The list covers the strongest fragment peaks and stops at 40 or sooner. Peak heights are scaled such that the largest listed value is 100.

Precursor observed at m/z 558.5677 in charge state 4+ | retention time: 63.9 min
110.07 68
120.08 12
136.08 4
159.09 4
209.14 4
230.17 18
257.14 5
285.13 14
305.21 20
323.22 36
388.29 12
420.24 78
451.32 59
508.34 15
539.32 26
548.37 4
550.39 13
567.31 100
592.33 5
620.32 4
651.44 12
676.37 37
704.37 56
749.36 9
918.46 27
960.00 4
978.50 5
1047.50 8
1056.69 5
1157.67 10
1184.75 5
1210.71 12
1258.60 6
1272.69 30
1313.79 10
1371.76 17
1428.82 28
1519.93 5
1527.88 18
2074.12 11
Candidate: [+304.2071]-AESWK[+304.2071]PADTEGK[+304.2071] - probable, 90%
Chemical formula: C81[13C]21H162N18[15N]6O30 | Theoretical neutral mass: 2230.2415 Da | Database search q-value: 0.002 | Source protein: Eukaryotic translation initiation factor 4 gamma 3 (Eif4g3, Q80XI3) | Residues: 605-616
Peak annotations: y1 = 451.32, cleaved tag = 305.21, y2 = 508.34, b5 = 1210.71, b3 = 592.33, imm(W) = 159.09

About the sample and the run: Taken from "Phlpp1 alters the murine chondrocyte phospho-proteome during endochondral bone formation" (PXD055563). The sample under study is from Mus musculus. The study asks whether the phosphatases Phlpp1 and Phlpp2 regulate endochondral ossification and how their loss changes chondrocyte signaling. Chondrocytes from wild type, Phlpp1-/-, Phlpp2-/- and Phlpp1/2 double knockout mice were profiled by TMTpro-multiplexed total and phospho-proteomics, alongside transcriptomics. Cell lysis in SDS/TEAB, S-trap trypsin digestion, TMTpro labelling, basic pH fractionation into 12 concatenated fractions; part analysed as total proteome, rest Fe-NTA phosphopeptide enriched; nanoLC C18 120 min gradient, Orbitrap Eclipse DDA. Recorded for this sample: material: chondrocytes; extract: total protein (unenriched); fraction: 05. Proteolysis: trypsin.